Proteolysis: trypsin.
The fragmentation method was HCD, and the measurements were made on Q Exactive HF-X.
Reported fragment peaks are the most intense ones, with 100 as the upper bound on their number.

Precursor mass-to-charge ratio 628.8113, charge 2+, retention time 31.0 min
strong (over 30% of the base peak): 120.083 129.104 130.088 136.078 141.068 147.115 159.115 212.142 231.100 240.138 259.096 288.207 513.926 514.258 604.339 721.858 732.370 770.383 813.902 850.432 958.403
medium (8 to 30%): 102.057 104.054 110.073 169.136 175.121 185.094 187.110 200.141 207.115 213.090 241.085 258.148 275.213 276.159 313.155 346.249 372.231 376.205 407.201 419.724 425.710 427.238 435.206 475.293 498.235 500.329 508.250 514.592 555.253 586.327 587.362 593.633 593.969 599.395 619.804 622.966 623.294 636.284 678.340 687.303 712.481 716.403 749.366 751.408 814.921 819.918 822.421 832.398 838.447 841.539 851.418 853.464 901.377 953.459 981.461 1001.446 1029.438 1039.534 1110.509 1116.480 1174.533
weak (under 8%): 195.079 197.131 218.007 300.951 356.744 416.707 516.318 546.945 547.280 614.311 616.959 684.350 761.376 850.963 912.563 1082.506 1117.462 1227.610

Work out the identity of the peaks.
[(129.104, "y1-H2O"), (136.078, "imm(Y)"), (147.115, "y1"), (130.088, "y1-NH3"), (1110.509, "b10"), (102.057, "imm(E)"), (258.148, "y2-H2O"), (749.366, "b7"), (981.461, "b9"), (435.206, "b3"), (104.054, "imm(M)"), (276.159, "y2"), (619.804, "parent-H2O 2+"), (508.250, "y4"), (407.201, "y3"), (953.459, "a9"), (822.421, "y8"), (832.398, "b8-H2O"), (636.284, "b6"), (425.710, "b8 2+"), (1082.506, "y10-H2O"), (416.707, "b8-H2O 2+")]

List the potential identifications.
RYDGSGITMEK - 0.99